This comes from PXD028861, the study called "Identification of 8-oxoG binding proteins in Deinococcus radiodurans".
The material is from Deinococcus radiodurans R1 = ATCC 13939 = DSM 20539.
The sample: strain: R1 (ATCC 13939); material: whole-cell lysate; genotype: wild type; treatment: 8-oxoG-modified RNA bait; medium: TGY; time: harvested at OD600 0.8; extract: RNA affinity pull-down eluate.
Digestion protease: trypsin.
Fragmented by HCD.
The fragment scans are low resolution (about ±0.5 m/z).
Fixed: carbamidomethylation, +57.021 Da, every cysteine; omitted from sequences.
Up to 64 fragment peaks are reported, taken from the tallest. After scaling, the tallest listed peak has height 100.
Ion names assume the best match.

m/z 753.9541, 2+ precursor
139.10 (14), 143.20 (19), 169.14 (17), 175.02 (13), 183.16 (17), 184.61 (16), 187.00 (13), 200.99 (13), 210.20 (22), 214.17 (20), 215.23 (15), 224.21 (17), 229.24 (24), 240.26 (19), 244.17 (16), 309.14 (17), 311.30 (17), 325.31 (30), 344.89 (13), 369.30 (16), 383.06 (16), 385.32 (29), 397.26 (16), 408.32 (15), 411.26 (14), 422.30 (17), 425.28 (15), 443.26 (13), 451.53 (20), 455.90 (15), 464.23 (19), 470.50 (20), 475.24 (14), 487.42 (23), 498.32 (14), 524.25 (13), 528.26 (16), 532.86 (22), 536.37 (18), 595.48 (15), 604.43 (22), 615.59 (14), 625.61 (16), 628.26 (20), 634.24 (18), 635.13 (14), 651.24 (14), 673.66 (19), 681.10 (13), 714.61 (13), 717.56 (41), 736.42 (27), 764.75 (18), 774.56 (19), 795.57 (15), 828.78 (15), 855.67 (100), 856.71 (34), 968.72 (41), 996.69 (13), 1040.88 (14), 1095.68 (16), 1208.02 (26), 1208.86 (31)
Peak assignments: 169.14 [b2-H2O], 175.02 [y1], 369.30 [a4], 397.26 [b4], 855.67 [y8], 856.71 [y8+i], 968.72 [y9], 1208.02 [y12]
Shortlist: {"VSLPAALPNVLSGLR": 0.98}
Modifications: none
Monoisotopic mass: 1505.8930 Da
Share of listed intensity explained: 21%
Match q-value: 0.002
Source protein: ABC transporter, permease protein, CysTW family (DR_2197, Q9RSC8)
Position in protein: 188-202
Species: Deinococcus radiodurans
Measured neutral mass: 1505.894 Da
Residues whose order the peaks leave open: V1-L3, P8-L14